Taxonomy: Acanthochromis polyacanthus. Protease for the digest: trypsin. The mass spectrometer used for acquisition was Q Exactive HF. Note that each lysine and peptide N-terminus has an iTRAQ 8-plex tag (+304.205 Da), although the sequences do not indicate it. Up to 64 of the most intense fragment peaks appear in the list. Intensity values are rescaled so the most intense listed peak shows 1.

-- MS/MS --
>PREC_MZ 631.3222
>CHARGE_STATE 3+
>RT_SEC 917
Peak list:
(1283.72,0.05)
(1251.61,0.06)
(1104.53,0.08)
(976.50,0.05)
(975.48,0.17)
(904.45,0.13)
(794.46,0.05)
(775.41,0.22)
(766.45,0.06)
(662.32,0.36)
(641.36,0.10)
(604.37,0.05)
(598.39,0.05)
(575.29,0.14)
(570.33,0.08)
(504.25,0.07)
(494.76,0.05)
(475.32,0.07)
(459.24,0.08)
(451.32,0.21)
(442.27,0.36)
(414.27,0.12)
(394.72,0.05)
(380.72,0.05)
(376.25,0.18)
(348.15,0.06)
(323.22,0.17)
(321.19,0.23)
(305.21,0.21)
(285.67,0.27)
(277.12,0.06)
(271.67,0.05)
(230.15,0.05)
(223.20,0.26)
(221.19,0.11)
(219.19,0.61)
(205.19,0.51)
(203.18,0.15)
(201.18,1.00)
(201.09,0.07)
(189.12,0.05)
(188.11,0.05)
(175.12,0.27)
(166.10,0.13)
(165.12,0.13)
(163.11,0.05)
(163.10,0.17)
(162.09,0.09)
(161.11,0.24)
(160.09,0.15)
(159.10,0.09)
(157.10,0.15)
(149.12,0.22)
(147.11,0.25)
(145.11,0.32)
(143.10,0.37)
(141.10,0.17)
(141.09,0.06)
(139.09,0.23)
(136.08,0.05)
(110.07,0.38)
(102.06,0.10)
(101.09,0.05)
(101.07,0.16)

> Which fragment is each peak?
175.12: y1 +R, 504.25: y4 +NQS, 575.29: y5 +A, 662.32: y6 +S, 775.41: y7 +L, 904.45: y8 +E, 975.48: y9 +A, 1104.53: y10 +E, 1251.61: y11 +F, 442.27: b1 +H, 570.33: b2 +Q, 285.67: b2++, 641.36: b3 +A, 321.19: b3++, 394.72: b4++ +F, 459.24: b5++ +E, 494.76: b6++ +A, 414.27: a1, 348.15: int AFE, 101.07: immonium Q, 102.06: immonium E, 110.07: immonium H

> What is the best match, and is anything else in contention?
HQAFEAELSANQSR
Match confidence: near certain
Lower-ranked matches: n/a

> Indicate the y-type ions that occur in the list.
y1, y4, y5, y6, y7, y8, y9, y10 and y11.

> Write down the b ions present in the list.
b1, b2, b3, b4, b5 and b6.